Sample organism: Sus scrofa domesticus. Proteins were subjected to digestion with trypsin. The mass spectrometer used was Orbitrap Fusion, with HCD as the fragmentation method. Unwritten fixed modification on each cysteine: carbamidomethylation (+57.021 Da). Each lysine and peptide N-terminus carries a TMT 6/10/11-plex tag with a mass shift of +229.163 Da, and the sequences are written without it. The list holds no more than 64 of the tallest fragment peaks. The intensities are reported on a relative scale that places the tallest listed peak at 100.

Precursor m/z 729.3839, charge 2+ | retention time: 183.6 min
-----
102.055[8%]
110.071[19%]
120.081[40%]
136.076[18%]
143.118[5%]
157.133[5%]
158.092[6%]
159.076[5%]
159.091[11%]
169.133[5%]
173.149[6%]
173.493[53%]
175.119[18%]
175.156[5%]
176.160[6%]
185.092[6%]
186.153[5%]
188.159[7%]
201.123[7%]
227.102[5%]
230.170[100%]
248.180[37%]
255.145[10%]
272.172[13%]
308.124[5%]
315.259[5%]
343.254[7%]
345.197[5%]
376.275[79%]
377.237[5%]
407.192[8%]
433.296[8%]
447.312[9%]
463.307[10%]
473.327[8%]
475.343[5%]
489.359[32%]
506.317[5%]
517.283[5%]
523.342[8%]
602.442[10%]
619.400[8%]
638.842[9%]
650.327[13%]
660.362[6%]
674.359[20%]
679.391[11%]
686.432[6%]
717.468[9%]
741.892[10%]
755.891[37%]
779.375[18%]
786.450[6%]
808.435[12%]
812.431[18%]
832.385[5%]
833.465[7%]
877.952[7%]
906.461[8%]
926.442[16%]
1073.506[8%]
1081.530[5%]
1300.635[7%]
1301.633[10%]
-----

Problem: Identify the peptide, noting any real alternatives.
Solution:
1) FSADEFFIPR | 0.99

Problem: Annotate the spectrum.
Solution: 102.055 (imm(E)), 120.081 (imm(F)), 158.092 (y1-NH3), 175.119 (y1), 230.170 (tag ion), 255.145 (y2-NH3), 272.172 (y2), 377.237 (b1), 650.327 (b4), 679.391 (y5), 779.375 (b5), 808.435 (y6), 926.442 (b6), 1073.506 (b7), 1081.530 (y9)

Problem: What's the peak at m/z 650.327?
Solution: At m/z 650.327 the ion is b4, which denotes the first 4 residues (FSAD), charge 1+.